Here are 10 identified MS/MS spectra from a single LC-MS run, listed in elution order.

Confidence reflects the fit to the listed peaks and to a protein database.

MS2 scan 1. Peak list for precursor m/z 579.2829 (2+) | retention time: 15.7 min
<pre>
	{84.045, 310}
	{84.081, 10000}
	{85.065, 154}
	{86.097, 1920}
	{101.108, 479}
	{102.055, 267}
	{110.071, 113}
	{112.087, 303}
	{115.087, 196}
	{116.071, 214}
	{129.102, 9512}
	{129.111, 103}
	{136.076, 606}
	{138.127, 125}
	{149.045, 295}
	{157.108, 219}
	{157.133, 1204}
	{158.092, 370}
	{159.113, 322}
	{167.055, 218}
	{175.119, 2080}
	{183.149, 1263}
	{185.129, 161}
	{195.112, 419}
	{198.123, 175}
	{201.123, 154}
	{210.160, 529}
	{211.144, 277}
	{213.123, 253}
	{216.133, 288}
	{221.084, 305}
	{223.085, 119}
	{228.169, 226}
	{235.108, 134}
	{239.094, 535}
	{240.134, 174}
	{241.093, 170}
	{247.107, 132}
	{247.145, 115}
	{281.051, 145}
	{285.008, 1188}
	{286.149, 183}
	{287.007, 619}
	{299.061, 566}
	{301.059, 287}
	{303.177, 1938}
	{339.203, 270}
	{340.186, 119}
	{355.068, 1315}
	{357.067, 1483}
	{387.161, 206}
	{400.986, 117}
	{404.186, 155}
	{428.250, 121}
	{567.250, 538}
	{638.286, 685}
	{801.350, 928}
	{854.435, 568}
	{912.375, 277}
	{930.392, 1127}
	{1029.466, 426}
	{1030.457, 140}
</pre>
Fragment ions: 175.119 is y1; 404.186 is y3; 567.250 is y4; 638.286 is y5; 801.350 is y6; 930.392 is y7; 1029.466 is y8; 228.169 is b2; 157.108 is y1-H2O; 158.092 is y1-NH3; 387.161 is y3-NH3; 912.375 is y7-H2O; 210.160 is b2-H2O; 211.144 is b2-NH3; 339.203 is b3-H2O; 340.186 is b3-NH3; 101.108 is a1; 84.045 is imm E-H2O; 84.081 is imm K-NH3; 102.055 is imm E; 112.087 is imm R-NH3; 136.076 is imm Y
Proposed peptide: KVEYAYNDR, 0.99
PTMs: none
Error: -0.0 ppm
From protein: DNA gyrase subunit B (gyrB, A0A0B6AXD7)
Location: 547-555
Organism: Priestia megaterium

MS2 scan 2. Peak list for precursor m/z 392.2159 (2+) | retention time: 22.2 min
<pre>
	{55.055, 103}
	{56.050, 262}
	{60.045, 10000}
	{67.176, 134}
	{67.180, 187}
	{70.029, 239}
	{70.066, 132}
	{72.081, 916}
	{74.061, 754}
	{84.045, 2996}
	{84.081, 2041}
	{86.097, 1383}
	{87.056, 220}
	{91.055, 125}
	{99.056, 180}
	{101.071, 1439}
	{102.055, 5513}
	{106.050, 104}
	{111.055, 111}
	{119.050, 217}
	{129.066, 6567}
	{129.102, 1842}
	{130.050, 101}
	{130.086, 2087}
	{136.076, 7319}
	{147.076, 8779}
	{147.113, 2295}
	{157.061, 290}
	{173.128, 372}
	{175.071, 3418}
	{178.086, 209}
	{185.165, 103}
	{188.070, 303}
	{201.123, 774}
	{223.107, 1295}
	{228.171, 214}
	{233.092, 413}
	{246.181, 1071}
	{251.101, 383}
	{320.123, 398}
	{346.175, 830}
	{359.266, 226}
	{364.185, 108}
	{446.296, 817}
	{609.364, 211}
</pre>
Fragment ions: 147.113 is y1; 246.181 is y2; 359.266 is y3; 446.296 is y4; 609.364 is y5; 175.071 is b2; 129.102 is y1-H2O; 130.086 is y1-NH3; 228.171 is y2-H2O; 157.061 is b2-H2O; 320.123 is b3-H2O; 60.045 is a1; 147.076 is a2; 173.128 is int(SL-CO); 201.123 is int(SL); 223.107 is int(SY-CO); 233.092 is int(SY-H2O); 251.101 is int(SY); 346.175 is int(YSL-H2O); 364.185 is int(YSL); 72.081 is imm V; 84.081 is imm K-NH3; 86.097 is imm L/I; 136.076 is imm Y
Proposed peptide: SSYSLVK, 0.99
PTMs: none
Error: -0.2 ppm
From protein: Polyhydroxyalkanoic acid inclusion protein PhaP (phaP, A0A0B6AN77)
Location: 111-117
Organism: Priestia megaterium

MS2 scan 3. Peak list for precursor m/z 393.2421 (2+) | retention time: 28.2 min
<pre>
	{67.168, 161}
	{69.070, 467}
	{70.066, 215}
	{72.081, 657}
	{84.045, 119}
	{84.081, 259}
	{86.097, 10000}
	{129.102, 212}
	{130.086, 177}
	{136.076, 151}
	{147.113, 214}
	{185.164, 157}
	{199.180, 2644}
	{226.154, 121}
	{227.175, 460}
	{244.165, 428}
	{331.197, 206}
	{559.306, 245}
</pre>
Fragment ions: 147.113 is y1; 244.165 is y2; 331.197 is y3; 559.306 is y5; 227.175 is b2; 129.102 is y1-H2O; 130.086 is y1-NH3; 226.154 is y2-H2O; 199.180 is a2; 70.066 is imm P; 84.081 is imm K-NH3; 86.097 is imm L/I
Proposed peptide: ILIDSPK, 0.98
PTMs: none
Error: +0.2 ppm
From protein: 2,3-bisphosphoglycerate-independent phosphoglycerate mutase (gpmI, A0A0B6A9S2)
Location: 358-364
Organism: Priestia megaterium

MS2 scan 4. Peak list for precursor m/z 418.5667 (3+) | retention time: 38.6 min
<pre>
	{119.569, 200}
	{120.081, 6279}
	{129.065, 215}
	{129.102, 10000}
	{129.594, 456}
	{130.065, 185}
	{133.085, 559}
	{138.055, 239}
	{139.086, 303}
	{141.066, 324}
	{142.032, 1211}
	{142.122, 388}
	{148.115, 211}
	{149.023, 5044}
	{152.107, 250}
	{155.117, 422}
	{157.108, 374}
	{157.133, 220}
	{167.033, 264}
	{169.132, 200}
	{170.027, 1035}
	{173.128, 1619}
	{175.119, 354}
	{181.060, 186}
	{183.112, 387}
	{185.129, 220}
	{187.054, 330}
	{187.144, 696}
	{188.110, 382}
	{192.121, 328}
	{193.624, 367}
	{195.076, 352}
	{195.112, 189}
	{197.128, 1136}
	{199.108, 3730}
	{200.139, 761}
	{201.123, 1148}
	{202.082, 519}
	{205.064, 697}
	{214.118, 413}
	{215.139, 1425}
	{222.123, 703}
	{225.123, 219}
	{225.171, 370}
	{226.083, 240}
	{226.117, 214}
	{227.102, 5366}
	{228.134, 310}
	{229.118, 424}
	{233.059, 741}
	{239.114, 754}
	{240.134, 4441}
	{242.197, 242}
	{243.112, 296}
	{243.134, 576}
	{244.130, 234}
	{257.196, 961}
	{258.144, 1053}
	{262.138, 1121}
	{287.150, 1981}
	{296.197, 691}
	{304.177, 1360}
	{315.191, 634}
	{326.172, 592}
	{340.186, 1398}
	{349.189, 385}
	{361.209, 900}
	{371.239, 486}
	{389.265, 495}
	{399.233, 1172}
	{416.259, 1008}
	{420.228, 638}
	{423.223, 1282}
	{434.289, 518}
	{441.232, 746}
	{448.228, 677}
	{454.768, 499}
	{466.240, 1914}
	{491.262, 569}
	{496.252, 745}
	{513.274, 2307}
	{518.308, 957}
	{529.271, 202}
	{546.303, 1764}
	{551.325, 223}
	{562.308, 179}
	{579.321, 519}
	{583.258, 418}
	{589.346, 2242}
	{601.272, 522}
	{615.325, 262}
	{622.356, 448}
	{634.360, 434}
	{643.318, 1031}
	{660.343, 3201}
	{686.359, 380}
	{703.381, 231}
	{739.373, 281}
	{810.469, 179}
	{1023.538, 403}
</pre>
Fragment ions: 262.138 is y2; 361.209 is y3; 239.114 is b2; 466.240 is b4; 579.321 is b5; 129.102 is y1-H2O; 244.130 is y2-H2O; 448.228 is b4-H2O; 562.308 is b5-NH3; 551.325 is a5
Proposed peptide: HTLNISNIVDK, 0.90
PTMs: none
Error: +0.6 ppm
From protein: ATP synthase subunit delta (atpH, A0A0B6A7Z2)
Location: 136-146
Organism: Priestia megaterium

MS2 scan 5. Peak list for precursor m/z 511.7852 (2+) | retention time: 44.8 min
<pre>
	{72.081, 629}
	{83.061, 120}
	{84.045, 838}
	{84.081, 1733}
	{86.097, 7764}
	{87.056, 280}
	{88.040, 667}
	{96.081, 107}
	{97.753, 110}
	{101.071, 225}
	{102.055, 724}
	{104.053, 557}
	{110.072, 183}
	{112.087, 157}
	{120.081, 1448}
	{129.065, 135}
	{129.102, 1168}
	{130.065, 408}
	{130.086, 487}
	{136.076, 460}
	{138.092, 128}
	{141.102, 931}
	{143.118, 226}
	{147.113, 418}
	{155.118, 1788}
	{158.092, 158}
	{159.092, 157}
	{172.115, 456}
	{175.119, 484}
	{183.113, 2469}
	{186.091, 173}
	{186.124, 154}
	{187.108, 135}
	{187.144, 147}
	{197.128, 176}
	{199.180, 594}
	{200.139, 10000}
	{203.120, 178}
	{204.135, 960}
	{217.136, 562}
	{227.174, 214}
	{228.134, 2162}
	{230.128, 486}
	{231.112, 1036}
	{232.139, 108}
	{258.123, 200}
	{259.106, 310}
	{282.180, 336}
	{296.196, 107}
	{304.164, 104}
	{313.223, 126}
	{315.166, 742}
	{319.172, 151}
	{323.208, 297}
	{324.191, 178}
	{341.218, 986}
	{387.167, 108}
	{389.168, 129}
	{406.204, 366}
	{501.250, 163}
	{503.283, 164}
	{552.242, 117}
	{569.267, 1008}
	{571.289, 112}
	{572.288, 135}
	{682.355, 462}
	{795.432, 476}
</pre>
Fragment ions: 175.119 is y1; 319.172 is y3; 406.204 is y4; 569.267 is y5; 682.355 is y6; 795.432 is y7; 228.134 is b2; 341.218 is b3; 158.092 is y1-NH3; 552.242 is y5-NH3; 323.208 is b3-H2O; 324.191 is b3-NH3; 87.056 is a1; 200.139 is a2; 313.223 is a3; 199.180 is int(IL-CO); 227.174 is int(IL); 86.097 is imm L/I; 112.087 is imm R-NH3; 136.076 is imm Y
Proposed peptide: NILLYSGSR, 0.99
PTMs: none
Error: +0.2 ppm
From protein: NADPH-dependent FMN reductase family protein (BG04_5682, A0A0B6B0M8)
Location: 3-11
Organism: Priestia megaterium

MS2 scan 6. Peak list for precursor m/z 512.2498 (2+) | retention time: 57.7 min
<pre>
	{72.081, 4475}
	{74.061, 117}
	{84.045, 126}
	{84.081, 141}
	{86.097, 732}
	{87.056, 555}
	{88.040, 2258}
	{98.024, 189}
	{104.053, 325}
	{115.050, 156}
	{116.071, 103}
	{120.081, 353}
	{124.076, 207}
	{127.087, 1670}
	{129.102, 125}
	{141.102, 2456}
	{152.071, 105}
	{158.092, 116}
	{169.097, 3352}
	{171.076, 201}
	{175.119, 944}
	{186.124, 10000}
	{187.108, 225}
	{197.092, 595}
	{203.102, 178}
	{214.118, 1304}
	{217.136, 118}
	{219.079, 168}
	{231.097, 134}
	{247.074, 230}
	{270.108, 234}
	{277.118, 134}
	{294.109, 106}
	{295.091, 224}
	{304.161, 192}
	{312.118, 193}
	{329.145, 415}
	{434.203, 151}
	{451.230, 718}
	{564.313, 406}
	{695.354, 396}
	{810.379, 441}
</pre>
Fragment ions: 175.119 is y1; 304.161 is y2; 451.230 is y3; 564.313 is y4; 695.354 is y5; 810.379 is y6; 214.118 is b2; 329.145 is b3; 158.092 is y1-NH3; 434.203 is y3-NH3; 197.092 is b2-NH3; 312.118 is b3-NH3; 87.056 is a1; 186.124 is a2; 219.079 is int(DM-CO); 247.074 is int(DM); 277.118 is int(FE); 72.081 is imm V; 84.045 is imm E-H2O; 86.097 is imm L/I; 88.040 is imm D; 104.053 is imm M; 120.081 is imm F
Proposed peptide: NVDMIFER, 0.99
PTMs: none
Error: -0.5 ppm
From protein: Adenylosuccinate lyase (purB, A0A0B6ANR6)
Location: 420-427
Organism: Priestia megaterium

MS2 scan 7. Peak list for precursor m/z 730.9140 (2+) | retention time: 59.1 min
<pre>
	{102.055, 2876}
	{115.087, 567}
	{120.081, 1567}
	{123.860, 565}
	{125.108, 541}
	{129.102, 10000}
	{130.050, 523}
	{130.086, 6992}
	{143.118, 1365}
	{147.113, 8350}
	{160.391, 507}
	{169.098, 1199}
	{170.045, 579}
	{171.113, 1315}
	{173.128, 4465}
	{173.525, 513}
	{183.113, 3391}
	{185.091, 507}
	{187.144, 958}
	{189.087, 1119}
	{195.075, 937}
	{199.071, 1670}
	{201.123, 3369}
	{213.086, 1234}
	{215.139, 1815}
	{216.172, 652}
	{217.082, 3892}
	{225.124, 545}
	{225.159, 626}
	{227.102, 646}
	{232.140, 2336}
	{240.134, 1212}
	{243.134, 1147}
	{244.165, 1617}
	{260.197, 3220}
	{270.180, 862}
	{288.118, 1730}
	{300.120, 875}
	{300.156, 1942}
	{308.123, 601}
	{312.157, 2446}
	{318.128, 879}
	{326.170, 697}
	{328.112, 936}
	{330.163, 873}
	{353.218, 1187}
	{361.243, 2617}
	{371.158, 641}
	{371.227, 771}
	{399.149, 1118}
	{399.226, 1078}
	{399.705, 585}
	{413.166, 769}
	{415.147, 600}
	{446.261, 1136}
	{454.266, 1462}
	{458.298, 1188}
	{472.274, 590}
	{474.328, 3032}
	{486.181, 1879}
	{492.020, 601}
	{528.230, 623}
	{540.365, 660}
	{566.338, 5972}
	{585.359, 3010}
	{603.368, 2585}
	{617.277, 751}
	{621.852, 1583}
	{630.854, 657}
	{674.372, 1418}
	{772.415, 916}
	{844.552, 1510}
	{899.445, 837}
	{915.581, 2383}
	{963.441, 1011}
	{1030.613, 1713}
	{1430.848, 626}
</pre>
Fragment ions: 147.113 is y1; 260.197 is y2; 361.243 is y3; 474.328 is y4; 603.368 is y5; 844.552 is y7; 915.581 is y8; 458.298 is y8++; 1030.613 is y9; 566.338 is y10++; 630.854 is y11++; 674.372 is y12++; 201.123 is b2; 330.163 is b3; 617.277 is b6; 129.102 is y1-H2O; 130.086 is y1-NH3; 585.359 is y5-H2O; 621.852 is y11-H2O++; 183.113 is b2-H2O; 312.157 is b3-H2O; 528.230 is b5-H2O; 173.128 is a2; 187.144 is int(IT-CO); 189.087 is int(SE-CO); 199.071 is int(SE-H2O); 215.139 is int(IT); 217.082 is int(SE); 225.124 is int(EI-H2O); 243.134 is int(EI); 288.118 is int(TDA); 300.120 is int(SET-H2O); 300.156 is int(DAI); 318.128 is int(SET); 353.218 is int(IKE-H2O); 371.227 is int(IKE); 472.274 is int(KEIT); 102.055 is imm E
Proposed peptide: LSETDAIKEITIK, 0.99
PTMs: none
Error: +0.0 ppm
From protein: Iron-sulfur cluster carrier protein (BG04_2446, A0A0B6AK71)
Location: 23-35
Organism: Priestia megaterium

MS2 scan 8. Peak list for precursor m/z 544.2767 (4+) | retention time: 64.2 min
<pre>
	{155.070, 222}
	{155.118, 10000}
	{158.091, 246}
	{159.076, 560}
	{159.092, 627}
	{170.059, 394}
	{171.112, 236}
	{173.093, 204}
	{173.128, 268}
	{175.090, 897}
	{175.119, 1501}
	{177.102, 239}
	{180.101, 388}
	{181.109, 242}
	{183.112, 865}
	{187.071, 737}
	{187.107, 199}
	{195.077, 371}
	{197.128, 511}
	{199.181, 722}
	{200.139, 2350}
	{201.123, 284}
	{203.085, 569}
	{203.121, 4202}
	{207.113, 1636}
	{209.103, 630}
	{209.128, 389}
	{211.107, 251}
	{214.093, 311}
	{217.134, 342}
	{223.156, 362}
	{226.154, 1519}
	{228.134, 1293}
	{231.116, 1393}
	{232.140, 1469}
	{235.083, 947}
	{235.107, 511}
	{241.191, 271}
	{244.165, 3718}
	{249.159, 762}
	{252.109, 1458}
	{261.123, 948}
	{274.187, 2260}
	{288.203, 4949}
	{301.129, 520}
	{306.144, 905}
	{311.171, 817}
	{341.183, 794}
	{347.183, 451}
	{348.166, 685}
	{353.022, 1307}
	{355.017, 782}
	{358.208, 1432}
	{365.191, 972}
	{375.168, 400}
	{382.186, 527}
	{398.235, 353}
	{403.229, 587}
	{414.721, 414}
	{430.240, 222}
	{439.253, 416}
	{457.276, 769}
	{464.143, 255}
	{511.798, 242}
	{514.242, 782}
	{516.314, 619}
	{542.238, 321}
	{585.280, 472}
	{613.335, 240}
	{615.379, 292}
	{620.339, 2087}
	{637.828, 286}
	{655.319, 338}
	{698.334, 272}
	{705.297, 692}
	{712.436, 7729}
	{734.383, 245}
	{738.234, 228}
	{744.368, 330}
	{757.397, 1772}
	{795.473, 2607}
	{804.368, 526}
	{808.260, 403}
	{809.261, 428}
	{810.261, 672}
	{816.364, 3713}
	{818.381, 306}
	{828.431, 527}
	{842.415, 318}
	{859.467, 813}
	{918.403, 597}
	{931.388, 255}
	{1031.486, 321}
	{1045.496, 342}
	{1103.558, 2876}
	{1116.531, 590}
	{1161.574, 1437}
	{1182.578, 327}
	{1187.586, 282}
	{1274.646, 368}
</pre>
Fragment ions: 244.165 is y2; 358.208 is y3; 457.276 is y4; 620.339 is y5; 757.397 is y6; 828.431 is y7; 414.721 is y7++; 1161.574 is y10; 1274.646 is y11; 637.828 is y11++; 231.116 is b2; 226.154 is y2-H2O; 341.183 is y3-NH3; 203.121 is a2
Proposed peptide: VMAAYLNHLGFEAHYVNPK, 0.99
PTMs: none
Error: -0.1 ppm
From protein: Aspartokinase (BG04_4442, A0A0B6AJH7)
Location: 126-144
Organism: Priestia megaterium

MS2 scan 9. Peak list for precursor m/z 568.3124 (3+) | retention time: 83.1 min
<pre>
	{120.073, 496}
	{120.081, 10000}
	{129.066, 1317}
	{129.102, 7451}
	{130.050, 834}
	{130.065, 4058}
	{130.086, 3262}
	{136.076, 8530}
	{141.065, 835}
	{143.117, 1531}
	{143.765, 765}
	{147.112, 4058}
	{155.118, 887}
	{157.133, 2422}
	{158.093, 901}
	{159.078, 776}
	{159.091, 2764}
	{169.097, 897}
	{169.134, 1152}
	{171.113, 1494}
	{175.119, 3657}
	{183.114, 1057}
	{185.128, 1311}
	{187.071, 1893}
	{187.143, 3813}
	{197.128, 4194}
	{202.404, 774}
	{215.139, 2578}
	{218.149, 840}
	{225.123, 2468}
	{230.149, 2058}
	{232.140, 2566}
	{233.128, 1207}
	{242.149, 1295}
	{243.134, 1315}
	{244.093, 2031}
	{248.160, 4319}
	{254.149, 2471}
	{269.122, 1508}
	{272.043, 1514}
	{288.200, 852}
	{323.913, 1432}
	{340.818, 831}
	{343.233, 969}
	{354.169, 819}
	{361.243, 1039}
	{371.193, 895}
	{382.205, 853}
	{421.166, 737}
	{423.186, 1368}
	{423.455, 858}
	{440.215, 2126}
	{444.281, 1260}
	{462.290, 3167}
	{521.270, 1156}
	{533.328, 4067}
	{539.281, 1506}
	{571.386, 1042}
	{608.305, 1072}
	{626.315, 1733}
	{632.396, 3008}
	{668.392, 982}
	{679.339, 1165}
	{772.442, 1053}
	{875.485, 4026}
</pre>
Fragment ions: 147.112 is y1; 248.160 is y2; 361.243 is y3; 462.290 is y4; 533.328 is y5; 632.396 is y6; 875.485 is y9; 242.149 is b2; 371.193 is b3; 129.102 is y1-H2O; 130.086 is y1-NH3; 230.149 is y2-H2O; 343.233 is y3-H2O; 444.281 is y4-H2O; 225.123 is b2-NH3; 354.169 is b3-NH3; 440.215 is b4-H2O; 539.281 is b5-H2O; 626.315 is b6-H2O; 244.093 is int(GGE)
Proposed peptide: QIESVSALGGEVATLTK, 0.99
PTMs: none
Error: +0.3 ppm
From protein: Methyl-accepting chemotaxis (MCP) signaling domain protein (BG04_807, A0A0B6AR98)
Location: 348-364
Organism: Priestia megaterium

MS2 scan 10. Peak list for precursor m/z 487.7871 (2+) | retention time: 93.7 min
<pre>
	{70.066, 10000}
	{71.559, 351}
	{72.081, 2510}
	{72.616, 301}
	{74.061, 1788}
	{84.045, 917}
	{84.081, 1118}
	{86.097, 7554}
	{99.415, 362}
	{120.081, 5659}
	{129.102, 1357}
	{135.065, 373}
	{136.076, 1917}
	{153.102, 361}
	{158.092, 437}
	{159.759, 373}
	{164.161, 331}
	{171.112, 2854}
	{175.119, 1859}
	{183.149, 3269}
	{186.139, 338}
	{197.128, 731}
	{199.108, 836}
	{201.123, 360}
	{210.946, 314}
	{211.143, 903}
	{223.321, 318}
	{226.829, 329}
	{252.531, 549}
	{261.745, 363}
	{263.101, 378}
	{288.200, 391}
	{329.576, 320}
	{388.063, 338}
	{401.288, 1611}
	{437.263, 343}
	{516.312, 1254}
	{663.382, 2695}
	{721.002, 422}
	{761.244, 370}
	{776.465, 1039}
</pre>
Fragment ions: 175.119 is y1; 288.200 is y2; 401.288 is y3; 516.312 is y4; 663.382 is y5; 776.465 is y6; 437.263 is y7++; 199.108 is b2; 158.092 is y1-NH3; 74.061 is a1; 171.112 is a2; 183.149 is int(PL-CO); 211.143 is int(PL); 263.101 is int(FD); 70.066 is imm P; 86.097 is imm L/I; 120.081 is imm F
Proposed peptide: TPLFDLLR, 0.99
PTMs: none
Error: -0.0 ppm
From protein: Glycosyl transferases group 1 family protein (BG04_3406, A0A0B6AVE4)
Location: 254-261
Organism: Priestia megaterium

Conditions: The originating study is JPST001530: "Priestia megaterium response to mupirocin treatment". The biological material was derived from Priestia megaterium NBRC 15308 = ATCC 14581. The sample: strain: NBRC 15308 (ATCC 14581). Protease for the digest: trypsin. Instrument = Q Exactive.